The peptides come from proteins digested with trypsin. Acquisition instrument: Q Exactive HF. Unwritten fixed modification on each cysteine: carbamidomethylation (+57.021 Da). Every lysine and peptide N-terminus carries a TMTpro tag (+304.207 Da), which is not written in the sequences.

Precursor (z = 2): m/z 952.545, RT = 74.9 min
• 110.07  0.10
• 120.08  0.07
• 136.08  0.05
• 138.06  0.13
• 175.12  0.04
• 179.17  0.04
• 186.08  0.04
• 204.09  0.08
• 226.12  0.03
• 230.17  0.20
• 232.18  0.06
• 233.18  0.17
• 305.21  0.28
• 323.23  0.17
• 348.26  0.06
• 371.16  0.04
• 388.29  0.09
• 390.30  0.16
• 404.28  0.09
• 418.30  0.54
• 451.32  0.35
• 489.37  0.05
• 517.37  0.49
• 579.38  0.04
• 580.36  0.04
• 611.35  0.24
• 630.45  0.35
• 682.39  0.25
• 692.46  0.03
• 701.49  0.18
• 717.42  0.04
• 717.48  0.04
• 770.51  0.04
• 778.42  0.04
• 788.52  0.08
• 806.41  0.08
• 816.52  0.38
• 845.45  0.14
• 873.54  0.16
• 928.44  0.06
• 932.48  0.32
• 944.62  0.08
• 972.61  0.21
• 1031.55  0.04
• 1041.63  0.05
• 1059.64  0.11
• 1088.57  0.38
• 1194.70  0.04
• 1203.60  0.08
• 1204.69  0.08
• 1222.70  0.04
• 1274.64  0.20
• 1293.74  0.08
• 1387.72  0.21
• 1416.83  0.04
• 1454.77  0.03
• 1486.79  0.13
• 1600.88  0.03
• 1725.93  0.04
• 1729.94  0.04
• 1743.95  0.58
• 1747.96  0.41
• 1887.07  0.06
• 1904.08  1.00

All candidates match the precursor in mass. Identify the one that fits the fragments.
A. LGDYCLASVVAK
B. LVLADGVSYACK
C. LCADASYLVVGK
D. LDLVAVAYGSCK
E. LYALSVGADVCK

B

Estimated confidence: 99%
Explained peaks: 136.08 is imm(Y) | 305.21 is tag ion | 390.30 is a1 | 418.30 is b1 | 451.32 is y1 | 489.37 is a2 | 517.37 is b2 | 611.35 is y2 | 630.45 is b3 | 682.39 is y3 | 701.49 is b4 | 788.52 is a5 | 816.52 is b5 | 845.45 is y4 | 873.54 is b6 | 932.48 is y5 | 944.62 is a7 | 972.61 is b7 | 1031.55 is y6 | 1041.63 is b8-H2O | 1059.64 is b8 | 1088.57 is y7 | 1194.70 is a9 | 1203.60 is y8 | 1204.69 is b9-H2O | 1222.70 is b9 | 1274.64 is y9 | 1293.74 is b10 | 1387.72 is y10 | 1486.79 is y11 | 1904.08 is precursor